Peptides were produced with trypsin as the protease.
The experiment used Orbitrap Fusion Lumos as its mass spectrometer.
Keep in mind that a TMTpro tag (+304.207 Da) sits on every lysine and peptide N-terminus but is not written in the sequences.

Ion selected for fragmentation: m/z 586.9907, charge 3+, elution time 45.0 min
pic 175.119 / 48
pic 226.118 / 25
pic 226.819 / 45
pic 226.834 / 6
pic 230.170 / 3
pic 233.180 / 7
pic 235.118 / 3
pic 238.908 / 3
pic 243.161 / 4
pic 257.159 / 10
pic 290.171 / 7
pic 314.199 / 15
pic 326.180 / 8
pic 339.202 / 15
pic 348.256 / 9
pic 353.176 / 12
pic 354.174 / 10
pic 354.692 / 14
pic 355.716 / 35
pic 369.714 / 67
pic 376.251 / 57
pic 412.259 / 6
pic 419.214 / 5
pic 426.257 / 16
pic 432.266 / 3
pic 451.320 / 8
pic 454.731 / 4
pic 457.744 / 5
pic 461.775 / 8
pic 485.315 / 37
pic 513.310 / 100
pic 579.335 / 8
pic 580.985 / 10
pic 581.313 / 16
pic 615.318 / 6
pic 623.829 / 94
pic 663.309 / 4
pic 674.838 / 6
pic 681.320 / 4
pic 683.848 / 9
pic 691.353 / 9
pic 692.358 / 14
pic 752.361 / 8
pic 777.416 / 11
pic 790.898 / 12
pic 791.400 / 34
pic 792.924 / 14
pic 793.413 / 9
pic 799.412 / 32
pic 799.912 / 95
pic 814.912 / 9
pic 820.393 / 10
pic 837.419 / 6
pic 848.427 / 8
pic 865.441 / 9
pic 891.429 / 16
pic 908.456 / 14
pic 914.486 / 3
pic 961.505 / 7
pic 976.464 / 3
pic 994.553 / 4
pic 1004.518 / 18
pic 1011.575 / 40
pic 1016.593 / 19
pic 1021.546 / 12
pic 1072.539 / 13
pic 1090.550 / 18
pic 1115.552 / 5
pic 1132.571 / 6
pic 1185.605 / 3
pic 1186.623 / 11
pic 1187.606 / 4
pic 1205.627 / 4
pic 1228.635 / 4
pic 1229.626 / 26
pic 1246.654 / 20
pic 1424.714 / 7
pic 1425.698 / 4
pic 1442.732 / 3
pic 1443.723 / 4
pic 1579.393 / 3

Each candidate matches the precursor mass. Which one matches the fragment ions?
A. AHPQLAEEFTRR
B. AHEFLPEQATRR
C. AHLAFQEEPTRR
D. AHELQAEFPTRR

Chosen: A (AHPQLAEEFTRR). Matched b and y ions per candidate: 20 for A, 9 for B, 9 for C and 10 for D.

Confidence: near certain, 99%
Marked peaks: y1 at 175.12, int(PQ) at 226.12, int(HP) at 235.12, b2++ at 257.16, y4++ at 290.17, int(PQL) at 339.20, a1 at 348.26, y5++ at 354.69, b4++ at 369.71, b1 at 376.25, y6++ at 419.21, b5++ at 426.26, y3 at 432.27, y7++ at 454.73, b6++ at 461.78, a2 at 485.32, b2 at 513.31, y4 at 579.34, parent-H2O+++ at 580.99, parent-NH3+++ at 581.31, y10-NH3++ at 615.32, y10++ at 623.83, y11-NH3++ at 683.85, y5-NH3 at 691.35, y11++ at 692.36, b11++ at 792.92, y6-NH3 at 820.39, y6 at 837.42, y7-NH3 at 891.43, y7 at 908.46, y8-NH3 at 1004.52, y8 at 1021.55, y9-NH3 at 1132.57, y10-H2O at 1228.64, y10-NH3 at 1229.63, y10 at 1246.65